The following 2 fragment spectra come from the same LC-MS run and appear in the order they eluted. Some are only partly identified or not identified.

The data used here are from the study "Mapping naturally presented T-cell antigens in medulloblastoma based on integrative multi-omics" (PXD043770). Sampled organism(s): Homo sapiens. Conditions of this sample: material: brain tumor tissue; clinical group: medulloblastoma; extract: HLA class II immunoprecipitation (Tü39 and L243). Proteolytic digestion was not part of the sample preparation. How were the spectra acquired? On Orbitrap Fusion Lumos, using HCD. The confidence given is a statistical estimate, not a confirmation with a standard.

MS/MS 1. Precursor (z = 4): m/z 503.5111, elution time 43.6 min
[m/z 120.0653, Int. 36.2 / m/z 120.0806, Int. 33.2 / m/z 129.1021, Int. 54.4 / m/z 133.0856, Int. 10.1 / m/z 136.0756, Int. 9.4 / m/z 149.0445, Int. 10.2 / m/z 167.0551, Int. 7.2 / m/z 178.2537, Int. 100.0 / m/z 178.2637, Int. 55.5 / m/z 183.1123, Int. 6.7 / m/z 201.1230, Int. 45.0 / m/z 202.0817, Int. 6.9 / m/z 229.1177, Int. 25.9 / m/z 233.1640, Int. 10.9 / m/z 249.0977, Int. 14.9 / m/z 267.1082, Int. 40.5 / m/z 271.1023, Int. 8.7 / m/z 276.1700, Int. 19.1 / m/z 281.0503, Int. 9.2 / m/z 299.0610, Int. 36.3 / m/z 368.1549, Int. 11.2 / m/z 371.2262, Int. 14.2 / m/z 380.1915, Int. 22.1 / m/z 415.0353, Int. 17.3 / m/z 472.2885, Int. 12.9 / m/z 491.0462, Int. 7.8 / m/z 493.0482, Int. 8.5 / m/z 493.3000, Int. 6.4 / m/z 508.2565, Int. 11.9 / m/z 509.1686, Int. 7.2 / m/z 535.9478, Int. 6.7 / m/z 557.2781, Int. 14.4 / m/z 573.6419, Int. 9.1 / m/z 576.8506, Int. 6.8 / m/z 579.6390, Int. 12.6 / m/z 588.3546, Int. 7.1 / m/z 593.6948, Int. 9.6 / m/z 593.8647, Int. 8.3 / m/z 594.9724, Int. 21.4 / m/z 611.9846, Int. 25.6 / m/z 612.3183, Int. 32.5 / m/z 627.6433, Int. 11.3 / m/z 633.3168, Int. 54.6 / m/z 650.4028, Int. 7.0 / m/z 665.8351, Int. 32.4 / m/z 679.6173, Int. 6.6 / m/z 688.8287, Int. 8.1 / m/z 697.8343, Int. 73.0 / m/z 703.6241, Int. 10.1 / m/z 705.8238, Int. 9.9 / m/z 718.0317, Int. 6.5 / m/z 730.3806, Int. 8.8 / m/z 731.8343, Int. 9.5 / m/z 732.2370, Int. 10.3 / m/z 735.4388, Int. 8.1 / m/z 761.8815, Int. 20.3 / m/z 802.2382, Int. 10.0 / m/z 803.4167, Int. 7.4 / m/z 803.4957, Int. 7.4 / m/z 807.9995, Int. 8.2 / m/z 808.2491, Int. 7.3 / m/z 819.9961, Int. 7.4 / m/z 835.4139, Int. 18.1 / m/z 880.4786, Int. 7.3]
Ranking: {"IDIFKPVRKHFDM[Oxidation]PHD": "good, 90%"}
Modifications: oxidation on M13
Monoisotopic mass: 2010.0146 Da
Bond coverage: 7 of 15
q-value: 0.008
From protein: Peptidyl-glycine alpha-amidating monooxygenase (PAM, P19021)
Fragment assignments:
[m/z 120.0653, Int. 36.2 n/a / m/z 120.0806, Int. 33.2 F immonium / m/z 129.1021, Int. 54.4 n/a / m/z 133.0856, Int. 10.1 n/a / m/z 136.0756, Int. 9.4 n/a / m/z 149.0445, Int. 10.2 n/a / m/z 167.0551, Int. 7.2 n/a / m/z 178.2537, Int. 100.0 n/a / m/z 178.2637, Int. 55.5 n/a / m/z 183.1123, Int. 6.7 n/a / m/z 201.1230, Int. 45.0 a2 / m/z 202.0817, Int. 6.9 n/a / m/z 229.1177, Int. 25.9 b2 / m/z 233.1640, Int. 10.9 n/a / m/z 249.0977, Int. 14.9 n/a / m/z 267.1082, Int. 40.5 n/a / m/z 271.1023, Int. 8.7 y2 / m/z 276.1700, Int. 19.1 n/a / m/z 281.0503, Int. 9.2 n/a / m/z 299.0610, Int. 36.3 n/a / m/z 368.1549, Int. 11.2 y3 / m/z 371.2262, Int. 14.2 n/a / m/z 380.1915, Int. 22.1 n/a / m/z 415.0353, Int. 17.3 n/a / m/z 472.2885, Int. 12.9 internal-FKPV / m/z 491.0462, Int. 7.8 n/a / m/z 493.0482, Int. 8.5 n/a / m/z 493.3000, Int. 6.4 n/a / m/z 508.2565, Int. 11.9 y12+++ / m/z 509.1686, Int. 7.2 n/a / m/z 535.9478, Int. 6.7 n/a / m/z 557.2781, Int. 14.4 y13+++ / m/z 573.6419, Int. 9.1 n/a / m/z 576.8506, Int. 6.8 n/a / m/z 579.6390, Int. 12.6 n/a / m/z 588.3546, Int. 7.1 n/a / m/z 593.6948, Int. 9.6 n/a / m/z 593.8647, Int. 8.3 n/a / m/z 594.9724, Int. 21.4 y14+++ / m/z 611.9846, Int. 25.6 n/a / m/z 612.3183, Int. 32.5 n/a / m/z 627.6433, Int. 11.3 n/a / m/z 633.3168, Int. 54.6 y15+++ / m/z 650.4028, Int. 7.0 n/a / m/z 665.8351, Int. 32.4 y11-CH4SO++ / m/z 679.6173, Int. 6.6 n/a / m/z 688.8287, Int. 8.1 y11-H2O++ / m/z 697.8343, Int. 73.0 y11++ / m/z 703.6241, Int. 10.1 n/a / m/z 705.8238, Int. 9.9 n/a / m/z 718.0317, Int. 6.5 n/a / m/z 730.3806, Int. 8.8 n/a / m/z 731.8343, Int. 9.5 n/a / m/z 732.2370, Int. 10.3 n/a / m/z 735.4388, Int. 8.1 n/a / m/z 761.8815, Int. 20.3 y12++ / m/z 802.2382, Int. 10.0 n/a / m/z 803.4167, Int. 7.4 y13-CH4SO++ / m/z 803.4957, Int. 7.4 n/a / m/z 807.9995, Int. 8.2 n/a / m/z 808.2491, Int. 7.3 n/a / m/z 819.9961, Int. 7.4 n/a / m/z 835.4139, Int. 18.1 y13++ / m/z 880.4786, Int. 7.3 n/a]

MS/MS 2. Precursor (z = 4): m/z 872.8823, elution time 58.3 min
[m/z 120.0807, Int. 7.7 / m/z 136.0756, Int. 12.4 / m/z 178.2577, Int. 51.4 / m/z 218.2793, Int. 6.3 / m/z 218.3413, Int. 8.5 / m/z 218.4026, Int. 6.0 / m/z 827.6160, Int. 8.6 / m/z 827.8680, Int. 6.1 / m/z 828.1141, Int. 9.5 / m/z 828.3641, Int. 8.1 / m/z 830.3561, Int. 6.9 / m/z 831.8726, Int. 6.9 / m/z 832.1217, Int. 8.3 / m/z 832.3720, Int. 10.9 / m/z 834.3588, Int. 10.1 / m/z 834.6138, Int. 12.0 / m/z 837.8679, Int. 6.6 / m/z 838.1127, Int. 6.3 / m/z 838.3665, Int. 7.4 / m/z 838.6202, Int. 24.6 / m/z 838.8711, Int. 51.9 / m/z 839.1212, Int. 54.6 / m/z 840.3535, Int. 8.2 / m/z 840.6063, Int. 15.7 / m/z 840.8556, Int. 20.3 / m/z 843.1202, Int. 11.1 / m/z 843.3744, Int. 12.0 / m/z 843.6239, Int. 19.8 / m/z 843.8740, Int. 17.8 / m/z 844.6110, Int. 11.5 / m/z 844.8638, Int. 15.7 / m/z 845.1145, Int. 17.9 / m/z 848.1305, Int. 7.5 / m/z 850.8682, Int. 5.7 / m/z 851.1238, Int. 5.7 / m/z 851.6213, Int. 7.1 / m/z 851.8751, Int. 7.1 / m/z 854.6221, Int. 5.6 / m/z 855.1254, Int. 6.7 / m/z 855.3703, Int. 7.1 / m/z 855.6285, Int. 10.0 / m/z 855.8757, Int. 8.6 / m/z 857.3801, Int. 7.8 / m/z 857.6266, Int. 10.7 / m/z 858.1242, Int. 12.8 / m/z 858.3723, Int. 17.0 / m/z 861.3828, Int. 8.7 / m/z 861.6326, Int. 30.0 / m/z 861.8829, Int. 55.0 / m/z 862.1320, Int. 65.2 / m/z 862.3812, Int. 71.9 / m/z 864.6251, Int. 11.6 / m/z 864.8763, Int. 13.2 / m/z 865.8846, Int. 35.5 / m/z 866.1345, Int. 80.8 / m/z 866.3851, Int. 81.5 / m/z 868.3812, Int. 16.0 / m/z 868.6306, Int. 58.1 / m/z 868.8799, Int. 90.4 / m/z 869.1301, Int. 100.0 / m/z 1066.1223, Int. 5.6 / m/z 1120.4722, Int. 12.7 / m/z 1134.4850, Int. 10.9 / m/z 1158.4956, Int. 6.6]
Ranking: no peptide assigned